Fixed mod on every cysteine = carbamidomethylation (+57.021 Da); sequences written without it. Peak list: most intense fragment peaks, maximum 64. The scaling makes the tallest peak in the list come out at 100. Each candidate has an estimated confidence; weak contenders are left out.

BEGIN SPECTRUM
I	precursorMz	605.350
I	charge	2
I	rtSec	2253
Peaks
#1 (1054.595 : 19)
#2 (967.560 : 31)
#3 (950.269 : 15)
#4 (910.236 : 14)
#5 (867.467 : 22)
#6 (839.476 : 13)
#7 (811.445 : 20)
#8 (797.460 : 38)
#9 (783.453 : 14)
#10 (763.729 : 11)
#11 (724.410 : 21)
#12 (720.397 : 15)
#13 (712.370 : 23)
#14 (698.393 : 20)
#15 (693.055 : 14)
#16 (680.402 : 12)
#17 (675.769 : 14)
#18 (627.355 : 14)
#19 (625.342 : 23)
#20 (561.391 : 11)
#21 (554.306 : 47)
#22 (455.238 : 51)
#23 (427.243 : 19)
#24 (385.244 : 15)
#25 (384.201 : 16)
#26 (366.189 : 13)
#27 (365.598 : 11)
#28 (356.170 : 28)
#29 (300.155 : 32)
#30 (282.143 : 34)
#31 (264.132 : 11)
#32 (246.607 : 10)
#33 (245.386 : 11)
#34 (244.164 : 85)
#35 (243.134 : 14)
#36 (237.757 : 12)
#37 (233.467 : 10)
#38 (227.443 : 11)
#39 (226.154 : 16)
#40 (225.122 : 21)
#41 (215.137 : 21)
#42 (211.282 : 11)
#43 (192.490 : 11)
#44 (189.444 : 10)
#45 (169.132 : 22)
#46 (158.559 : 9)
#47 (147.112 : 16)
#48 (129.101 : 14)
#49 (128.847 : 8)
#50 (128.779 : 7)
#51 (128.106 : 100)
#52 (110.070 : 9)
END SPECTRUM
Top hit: [+42.0106]-LSGIVAHFVPK
Match confidence: probable
Modified residues: acetylation on the N-terminus
Formula: C58H92N14O14
Source protein: GH3 auxin-responsive promoter (Fjoh_1025, A5FL67)
Precursor neutral mass: 1208.685 Da
Residues the ladder does not order: none
Peaks accounted for: imm H at 110.070, a1 at 128.106, y1-H2O at 129.101, y1 at 147.112, a2 at 215.137, b2-H2O at 225.122, y2-H2O at 226.154, b2 at 243.134, y2 at 244.164, b3-H2O at 282.143, b3 at 300.155, int(AHF) at 356.170, int(HFV) at 384.201, int(VAHF) at 455.238, y5 at 627.355, y6 at 698.393, b7 at 720.397, y7 at 797.460, a8 at 839.476, b8 at 867.467, y9 at 967.560, y10 at 1054.595

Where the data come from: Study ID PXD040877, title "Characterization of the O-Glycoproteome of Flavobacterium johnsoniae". Source species: Flavobacterium johnsoniae UW101. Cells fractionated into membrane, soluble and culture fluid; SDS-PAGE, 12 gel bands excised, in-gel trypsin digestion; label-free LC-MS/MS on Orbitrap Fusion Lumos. Enzyme: trypsin. Acquisition instrument: Orbitrap Fusion Lumos.